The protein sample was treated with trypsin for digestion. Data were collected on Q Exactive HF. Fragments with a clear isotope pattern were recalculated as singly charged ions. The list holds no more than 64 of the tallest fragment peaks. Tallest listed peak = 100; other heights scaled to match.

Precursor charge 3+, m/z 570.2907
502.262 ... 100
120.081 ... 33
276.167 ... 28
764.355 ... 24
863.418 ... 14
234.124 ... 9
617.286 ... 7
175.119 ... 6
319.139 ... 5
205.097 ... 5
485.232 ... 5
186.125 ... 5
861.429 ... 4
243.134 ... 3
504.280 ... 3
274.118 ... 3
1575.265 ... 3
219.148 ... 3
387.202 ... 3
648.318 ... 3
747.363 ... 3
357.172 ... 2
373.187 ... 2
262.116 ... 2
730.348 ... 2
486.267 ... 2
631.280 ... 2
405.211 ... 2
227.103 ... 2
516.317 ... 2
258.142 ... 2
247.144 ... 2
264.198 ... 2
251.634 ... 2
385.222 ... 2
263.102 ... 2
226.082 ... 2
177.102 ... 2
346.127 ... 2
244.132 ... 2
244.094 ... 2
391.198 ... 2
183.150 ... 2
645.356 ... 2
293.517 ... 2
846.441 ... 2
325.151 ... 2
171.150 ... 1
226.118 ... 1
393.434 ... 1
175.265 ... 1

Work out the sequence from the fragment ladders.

The precursor's neutral mass is 1707.850 Da, given m/z 570.2907 and charge 3+.

y series, read from the C-terminus, starting from water plus a proton (19.018):
y1 175.119: +156.101 = R
y2 276.167: +101.048 = T
y3 405.211: +129.044 = E
y4 502.262: +97.051 = P
y5 617.286: +115.024 = D
y6 764.355: +147.069 = F
y7 863.418: +99.063 = V
What is left from the last y ion to MH+: 845.44 = residues not identified by this step

Starting from a proton (1.007), the b series reads from the N-terminus:
b2 205.097: +204.090 = possibly F + G
b4 391.198: +186.101 = possibly S + V
b5 504.280: +113.082 = L/I
b7 747.363: +243.083 = possibly D + Q, or E + N, or G + W
b8 846.441: +99.078 = V

Sequence with mass gaps: <204.090><186.101>L<243.083>VVFDPETR. L = Leu or Ile.

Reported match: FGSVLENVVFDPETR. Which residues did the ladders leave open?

FG accounts for the 204.090 gap (calc. 204.090).
SV accounts for the 186.101 gap (calc. 186.100).
EN accounts for the 243.083 gap (calc. 243.086).
Its calculated mass is 1707.847 Da, and the precursor gives 1707.850.

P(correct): 0.99
Fragment matches: [(502.26, "y(4)"), (120.08, "immonium F"), (276.17, "y(2)"), (764.36, "y(6)"), (863.42, "y(7)"), (617.29, "y(5)"), (175.12, "y(1)"), (205.10, "b(2)"), (485.23, "y(4)-NH3"), (243.13, "internal-LE"), (504.28, "b(5)"), (274.12, "b(3)-H2O"), (219.15, "internal-VF-CO"), (387.20, "y(3)-H2O"), (747.36, "b(7)"), (373.19, "b(4)-H2O"), (730.35, "b(7)-NH3"), (486.27, "b(5)-H2O"), (405.21, "y(3)"), (227.10, "internal-PE"), (247.14, "internal-VF"), (251.63, "y(4)^2"), (263.10, "internal-FD"), (226.08, "internal-EN-H2O"), (177.10, "a(2)"), (244.09, "internal-EN"), (391.20, "b(4)"), (846.44, "b(8)")]